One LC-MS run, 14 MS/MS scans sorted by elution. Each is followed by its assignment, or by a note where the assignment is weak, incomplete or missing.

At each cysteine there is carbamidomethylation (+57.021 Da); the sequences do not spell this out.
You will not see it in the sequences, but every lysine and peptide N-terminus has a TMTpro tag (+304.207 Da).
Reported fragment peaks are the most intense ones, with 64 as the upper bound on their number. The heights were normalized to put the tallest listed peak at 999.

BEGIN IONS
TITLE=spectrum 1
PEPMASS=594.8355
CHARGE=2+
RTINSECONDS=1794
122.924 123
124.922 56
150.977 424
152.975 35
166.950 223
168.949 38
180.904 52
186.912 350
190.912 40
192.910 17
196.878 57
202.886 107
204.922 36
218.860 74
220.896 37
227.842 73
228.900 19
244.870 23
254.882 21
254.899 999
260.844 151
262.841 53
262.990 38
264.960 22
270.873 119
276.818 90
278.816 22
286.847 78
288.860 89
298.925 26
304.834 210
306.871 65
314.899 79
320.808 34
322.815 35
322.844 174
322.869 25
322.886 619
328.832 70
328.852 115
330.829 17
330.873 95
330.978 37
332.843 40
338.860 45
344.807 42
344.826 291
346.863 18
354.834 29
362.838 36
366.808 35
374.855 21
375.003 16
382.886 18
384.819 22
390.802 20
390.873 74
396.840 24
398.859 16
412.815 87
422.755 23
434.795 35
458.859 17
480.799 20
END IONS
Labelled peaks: -
Rank 1: none found

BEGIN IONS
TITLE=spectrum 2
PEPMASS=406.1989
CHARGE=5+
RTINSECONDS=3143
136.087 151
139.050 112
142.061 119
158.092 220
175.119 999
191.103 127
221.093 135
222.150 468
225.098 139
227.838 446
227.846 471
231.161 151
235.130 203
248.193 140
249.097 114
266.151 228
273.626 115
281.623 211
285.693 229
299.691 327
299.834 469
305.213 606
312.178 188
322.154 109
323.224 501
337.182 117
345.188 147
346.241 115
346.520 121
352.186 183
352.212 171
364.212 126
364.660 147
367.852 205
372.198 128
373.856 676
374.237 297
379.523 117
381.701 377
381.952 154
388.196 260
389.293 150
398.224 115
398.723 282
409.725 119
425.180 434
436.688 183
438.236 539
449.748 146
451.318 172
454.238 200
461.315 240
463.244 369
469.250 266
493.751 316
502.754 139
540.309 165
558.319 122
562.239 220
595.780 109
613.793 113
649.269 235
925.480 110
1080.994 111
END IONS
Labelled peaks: -
Rank 1: no confident match

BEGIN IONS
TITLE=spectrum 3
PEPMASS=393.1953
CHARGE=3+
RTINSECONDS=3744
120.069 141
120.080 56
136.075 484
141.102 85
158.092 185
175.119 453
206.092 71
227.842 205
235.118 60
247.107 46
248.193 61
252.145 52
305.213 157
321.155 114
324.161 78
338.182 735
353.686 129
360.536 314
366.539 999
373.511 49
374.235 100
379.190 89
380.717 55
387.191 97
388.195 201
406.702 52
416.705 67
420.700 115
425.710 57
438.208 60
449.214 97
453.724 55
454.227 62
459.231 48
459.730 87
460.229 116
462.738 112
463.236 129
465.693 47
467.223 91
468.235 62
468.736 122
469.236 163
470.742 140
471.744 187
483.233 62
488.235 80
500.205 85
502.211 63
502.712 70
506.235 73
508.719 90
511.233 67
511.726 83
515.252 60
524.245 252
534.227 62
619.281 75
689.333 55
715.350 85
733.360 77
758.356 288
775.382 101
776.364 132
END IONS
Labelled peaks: -
Rank 1: no reliable match

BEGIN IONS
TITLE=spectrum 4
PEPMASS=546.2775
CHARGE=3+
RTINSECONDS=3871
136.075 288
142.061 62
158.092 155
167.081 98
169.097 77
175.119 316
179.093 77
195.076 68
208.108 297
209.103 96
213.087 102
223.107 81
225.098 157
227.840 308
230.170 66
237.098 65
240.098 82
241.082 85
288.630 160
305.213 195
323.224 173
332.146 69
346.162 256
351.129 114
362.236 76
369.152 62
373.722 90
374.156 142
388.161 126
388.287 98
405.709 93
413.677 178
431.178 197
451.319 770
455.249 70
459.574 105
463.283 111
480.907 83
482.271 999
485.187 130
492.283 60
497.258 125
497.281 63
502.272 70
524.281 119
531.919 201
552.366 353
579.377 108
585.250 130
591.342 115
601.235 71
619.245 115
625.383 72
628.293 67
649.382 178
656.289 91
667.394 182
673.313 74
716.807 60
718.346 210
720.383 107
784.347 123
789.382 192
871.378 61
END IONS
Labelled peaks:
175.119 y1 +R
502.272 y4 +QQA
718.346 y6 +SE
789.382 y7 +A
362.236 b1 +G
463.283 b2 +T
591.342 b3 +Q
720.383 b4 +E
158.092 y1-NH3
305.213 cleaved tag
Rank 1: GTQEQASEQQAR
Match probability: 0.90
Other candidates: none
PTMs: only the fixed ones
Species: Homo sapiens

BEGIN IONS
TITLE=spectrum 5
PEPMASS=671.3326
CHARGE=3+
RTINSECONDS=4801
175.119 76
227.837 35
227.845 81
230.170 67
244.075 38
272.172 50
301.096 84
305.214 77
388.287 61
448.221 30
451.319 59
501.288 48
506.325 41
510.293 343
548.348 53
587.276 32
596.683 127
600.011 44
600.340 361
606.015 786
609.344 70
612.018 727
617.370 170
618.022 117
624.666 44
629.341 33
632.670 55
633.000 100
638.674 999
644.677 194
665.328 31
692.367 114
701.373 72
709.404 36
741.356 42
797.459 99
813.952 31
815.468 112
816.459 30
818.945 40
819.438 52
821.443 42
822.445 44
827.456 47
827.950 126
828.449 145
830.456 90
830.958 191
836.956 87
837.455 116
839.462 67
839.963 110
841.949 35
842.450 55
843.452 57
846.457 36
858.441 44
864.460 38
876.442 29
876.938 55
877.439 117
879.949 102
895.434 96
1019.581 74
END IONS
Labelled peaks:
451.319 y1 +K
709.404 y3 +EE
1019.581 y6 +PGR
510.293 y6^2
548.348 b2 +SR
501.288 y6-H2O^2
600.340 y8-H3PO4^2
617.370 b3-H3PO4
895.434 b5-H3PO4
448.221 b5-H3PO4^2
638.674 precursor-H3PO4^3
665.328 precursor-H2O^3
305.214 cleaved tag
Rank 1: SRS(ph)PT(ph)PGREEK
Match probability: 0.60
Other candidates: something else (prob. 0.40)

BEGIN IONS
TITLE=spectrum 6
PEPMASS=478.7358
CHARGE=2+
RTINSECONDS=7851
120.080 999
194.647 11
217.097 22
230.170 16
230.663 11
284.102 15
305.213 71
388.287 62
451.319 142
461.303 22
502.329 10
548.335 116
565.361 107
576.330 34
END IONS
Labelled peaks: -
Rank 1: not identified

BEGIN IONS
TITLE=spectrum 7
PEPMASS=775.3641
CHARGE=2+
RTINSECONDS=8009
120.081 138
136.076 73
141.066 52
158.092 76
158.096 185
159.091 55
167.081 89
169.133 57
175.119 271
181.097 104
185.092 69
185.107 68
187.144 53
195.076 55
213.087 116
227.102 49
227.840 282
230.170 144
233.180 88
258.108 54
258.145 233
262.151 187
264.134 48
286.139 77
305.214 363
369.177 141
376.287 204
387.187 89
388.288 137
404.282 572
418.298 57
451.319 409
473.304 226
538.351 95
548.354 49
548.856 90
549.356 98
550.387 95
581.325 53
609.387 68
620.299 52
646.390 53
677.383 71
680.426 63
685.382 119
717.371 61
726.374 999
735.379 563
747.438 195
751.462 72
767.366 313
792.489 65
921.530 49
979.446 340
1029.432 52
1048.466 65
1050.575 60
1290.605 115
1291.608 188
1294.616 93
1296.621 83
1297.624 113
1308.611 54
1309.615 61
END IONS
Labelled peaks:
175.119 y1 +R
262.151 y2 +S
620.299 y5 +TQE
767.366 y6 +F
979.446 y8 +PD
404.282 b1 +V
158.092 y1-NH3
1048.466 y9-H3PO4
473.304 b2-H3PO4
685.382 b4-H3PO4
376.287 a1
726.374 precursor-H3PO4^2
120.081 F immonium
305.214 cleaved tag
Rank 1: VS(ph)PDFTQESR
Match probability: 0.90
Other candidates: none
PTMs: phosphorylation on S2
Species: Homo sapiens

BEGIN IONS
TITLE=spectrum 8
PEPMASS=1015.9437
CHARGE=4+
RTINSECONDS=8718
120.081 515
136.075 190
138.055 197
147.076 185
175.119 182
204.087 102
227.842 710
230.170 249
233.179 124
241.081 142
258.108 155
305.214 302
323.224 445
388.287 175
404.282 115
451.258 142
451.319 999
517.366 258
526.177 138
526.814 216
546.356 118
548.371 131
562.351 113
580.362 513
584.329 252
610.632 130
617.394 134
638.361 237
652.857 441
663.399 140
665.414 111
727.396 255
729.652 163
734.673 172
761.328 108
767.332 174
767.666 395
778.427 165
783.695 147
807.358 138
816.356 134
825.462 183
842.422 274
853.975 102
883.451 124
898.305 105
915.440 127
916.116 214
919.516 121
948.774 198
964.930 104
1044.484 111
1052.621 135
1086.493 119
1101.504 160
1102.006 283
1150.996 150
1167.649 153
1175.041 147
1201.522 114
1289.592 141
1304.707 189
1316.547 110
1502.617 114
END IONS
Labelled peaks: -
Rank 1: no reliable match

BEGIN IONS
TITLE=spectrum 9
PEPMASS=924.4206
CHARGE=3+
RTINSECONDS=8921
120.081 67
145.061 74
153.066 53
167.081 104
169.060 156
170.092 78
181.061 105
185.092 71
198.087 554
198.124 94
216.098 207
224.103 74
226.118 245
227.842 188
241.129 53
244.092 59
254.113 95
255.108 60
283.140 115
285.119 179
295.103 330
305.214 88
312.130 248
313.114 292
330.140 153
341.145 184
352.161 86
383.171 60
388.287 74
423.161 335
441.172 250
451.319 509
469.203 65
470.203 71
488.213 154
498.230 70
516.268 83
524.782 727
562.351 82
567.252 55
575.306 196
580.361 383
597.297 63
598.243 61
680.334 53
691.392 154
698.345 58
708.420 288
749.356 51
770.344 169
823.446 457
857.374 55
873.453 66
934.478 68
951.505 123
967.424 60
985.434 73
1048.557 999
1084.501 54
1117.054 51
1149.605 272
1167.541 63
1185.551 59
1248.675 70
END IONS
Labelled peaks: -
Rank 1: unknown

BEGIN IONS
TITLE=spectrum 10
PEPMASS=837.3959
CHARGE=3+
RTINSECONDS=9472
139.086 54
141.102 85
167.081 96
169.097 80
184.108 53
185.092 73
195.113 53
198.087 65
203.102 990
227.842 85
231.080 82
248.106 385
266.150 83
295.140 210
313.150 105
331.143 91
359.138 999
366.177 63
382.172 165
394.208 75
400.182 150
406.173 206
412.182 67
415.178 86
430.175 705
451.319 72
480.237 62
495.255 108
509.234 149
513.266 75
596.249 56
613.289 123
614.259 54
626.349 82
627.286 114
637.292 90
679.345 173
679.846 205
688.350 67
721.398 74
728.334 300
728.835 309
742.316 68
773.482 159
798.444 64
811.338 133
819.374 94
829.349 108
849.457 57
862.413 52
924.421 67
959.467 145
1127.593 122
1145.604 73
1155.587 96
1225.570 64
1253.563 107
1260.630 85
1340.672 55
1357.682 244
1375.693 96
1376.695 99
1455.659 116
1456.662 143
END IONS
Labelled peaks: -
Rank 1: no peptide assigned

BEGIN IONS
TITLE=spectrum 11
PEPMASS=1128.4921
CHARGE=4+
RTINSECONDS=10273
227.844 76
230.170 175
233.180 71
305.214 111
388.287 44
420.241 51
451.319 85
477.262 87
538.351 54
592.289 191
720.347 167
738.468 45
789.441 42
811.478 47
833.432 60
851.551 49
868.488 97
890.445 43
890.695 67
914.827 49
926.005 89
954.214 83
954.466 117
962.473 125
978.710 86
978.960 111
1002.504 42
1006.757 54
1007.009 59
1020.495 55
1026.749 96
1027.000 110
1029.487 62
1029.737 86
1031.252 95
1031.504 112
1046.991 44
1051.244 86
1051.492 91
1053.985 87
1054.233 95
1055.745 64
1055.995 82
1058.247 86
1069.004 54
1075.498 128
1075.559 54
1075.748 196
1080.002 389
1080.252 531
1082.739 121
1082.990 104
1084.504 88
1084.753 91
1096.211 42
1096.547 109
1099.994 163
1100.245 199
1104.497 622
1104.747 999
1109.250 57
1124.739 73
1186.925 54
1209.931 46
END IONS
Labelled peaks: -
Rank 1: none found

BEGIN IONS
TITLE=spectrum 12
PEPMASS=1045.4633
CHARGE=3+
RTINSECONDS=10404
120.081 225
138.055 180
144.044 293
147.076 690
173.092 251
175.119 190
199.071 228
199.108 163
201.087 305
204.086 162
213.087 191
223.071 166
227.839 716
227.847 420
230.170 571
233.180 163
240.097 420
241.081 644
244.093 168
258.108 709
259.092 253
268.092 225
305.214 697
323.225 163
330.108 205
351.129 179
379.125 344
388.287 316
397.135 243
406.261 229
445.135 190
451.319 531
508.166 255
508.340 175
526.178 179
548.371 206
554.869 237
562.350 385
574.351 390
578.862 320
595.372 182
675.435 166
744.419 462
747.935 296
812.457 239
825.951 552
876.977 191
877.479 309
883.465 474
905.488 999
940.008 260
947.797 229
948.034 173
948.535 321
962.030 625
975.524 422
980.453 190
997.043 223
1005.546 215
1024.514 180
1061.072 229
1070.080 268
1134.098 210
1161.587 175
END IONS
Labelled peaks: -
Rank 1: unidentified

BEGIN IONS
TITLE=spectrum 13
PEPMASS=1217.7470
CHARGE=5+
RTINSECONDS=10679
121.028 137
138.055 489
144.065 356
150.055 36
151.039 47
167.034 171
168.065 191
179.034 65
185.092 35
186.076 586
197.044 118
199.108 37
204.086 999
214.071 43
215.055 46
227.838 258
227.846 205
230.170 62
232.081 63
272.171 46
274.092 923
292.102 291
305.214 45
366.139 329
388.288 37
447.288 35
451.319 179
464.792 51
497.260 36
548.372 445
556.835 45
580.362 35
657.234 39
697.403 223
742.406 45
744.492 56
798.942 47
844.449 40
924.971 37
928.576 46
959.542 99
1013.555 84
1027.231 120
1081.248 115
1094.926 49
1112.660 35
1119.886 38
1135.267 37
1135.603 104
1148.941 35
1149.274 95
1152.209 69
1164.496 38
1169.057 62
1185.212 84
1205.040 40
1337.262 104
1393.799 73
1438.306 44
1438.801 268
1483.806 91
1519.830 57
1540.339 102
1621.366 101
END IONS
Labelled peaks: -
Rank 1: not identified

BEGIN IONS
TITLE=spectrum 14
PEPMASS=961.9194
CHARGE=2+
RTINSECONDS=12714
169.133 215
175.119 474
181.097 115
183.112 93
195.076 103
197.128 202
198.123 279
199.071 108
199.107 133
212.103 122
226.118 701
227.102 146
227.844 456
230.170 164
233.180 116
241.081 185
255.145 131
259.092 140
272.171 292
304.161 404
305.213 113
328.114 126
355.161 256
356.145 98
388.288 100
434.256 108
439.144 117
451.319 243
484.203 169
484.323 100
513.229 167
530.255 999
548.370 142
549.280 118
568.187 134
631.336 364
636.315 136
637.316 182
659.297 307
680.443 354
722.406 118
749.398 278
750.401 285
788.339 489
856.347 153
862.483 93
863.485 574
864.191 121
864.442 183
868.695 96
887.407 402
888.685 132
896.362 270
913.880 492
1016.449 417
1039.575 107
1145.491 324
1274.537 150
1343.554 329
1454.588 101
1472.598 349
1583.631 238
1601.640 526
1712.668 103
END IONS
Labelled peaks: -
Rank 1: none found

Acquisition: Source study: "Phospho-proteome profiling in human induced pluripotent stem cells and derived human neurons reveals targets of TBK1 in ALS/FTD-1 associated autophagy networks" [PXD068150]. The sample is from Homo sapiens. Sample conditions: method: TMTpro 18-plex, Orbitrap HCD MS2. The protein sample was treated with trypsin for digestion. The data were collected using HCD fragmentation.